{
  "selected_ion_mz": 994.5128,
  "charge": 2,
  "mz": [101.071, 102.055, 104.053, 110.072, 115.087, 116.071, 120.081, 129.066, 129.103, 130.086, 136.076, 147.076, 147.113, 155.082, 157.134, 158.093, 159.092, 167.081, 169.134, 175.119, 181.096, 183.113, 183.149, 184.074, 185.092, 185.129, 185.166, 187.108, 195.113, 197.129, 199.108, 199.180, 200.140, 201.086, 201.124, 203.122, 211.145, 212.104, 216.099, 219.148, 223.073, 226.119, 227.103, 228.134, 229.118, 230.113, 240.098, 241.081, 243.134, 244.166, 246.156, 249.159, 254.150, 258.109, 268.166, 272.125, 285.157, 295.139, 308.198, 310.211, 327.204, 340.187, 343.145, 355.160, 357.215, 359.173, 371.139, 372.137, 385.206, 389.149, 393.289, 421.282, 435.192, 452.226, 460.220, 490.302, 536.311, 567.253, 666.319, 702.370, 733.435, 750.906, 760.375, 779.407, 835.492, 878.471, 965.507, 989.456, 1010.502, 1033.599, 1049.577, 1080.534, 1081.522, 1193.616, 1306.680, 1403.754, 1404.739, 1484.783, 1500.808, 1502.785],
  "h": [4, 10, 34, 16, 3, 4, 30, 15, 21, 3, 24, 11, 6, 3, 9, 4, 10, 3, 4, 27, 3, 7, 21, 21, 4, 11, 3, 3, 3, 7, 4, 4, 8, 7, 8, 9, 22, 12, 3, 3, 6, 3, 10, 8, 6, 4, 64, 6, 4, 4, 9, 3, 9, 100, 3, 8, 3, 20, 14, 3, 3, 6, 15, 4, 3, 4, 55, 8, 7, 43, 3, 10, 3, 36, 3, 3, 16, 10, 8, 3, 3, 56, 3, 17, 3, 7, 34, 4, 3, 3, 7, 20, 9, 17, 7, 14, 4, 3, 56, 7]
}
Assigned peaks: y1 175.12, y3 452.23, y4 567.25, y5 666.32, y6 779.41, y7 878.47, y8 965.51, y9 1080.53, y10 1193.62, y12 1403.75, y13 1500.81, y13^2 750.91, b2 258.11, b3 389.15, y1-NH3 158.09, b2-H2O 240.10, b2-NH3 241.08, b3-H2O 371.14, b13-NH3 1404.74, a1 102.06, a2 230.11, internal-VP-CO 169.13, internal-PL-CO 183.15, internal-SV 187.11, internal-PP 195.11, internal-VP 197.13, internal-LD-CO 201.12, internal-PL 211.15, internal-LD 229.12, internal-PPL 308.20, internal-QMV 359.17, internal-PPLL 421.28, internal-PPLLD 536.31, Imm-Q 101.07, Imm-M 104.05, Imm-Y 136.08
Candidates:
1. EQMVPPLLDSVLVDYNR, probability 0.99
Modified residues: none
Chemical formula: C88H142N22O28S
Error: +1.3 ppm
Source protein: Exportin-1 (NCU01820, Q7RWC2)
Taxon: Neurospora crassa
Measured neutral mass: 1987.011 Da

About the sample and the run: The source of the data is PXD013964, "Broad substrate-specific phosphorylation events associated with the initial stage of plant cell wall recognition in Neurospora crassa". Organism(s): Neurospora crassa. Mycelia lysed, reduced, alkylated, trypsin digested, C18 desalted; 200 µg peptides enriched for phosphopeptides by Fe3+-NTA IMAC; label-free LC-MS/MS on Q Exactive (HF) for global and phospho-proteome. Sample details: strain: FGSC 2489; genotype: wild type; medium: Vogel's salts, pre-grown on 2% sucrose; treatment: D-galacturonic acid + L-rhamnose; dose: 1 mM each; time: 2 minute. Digest: trypsin.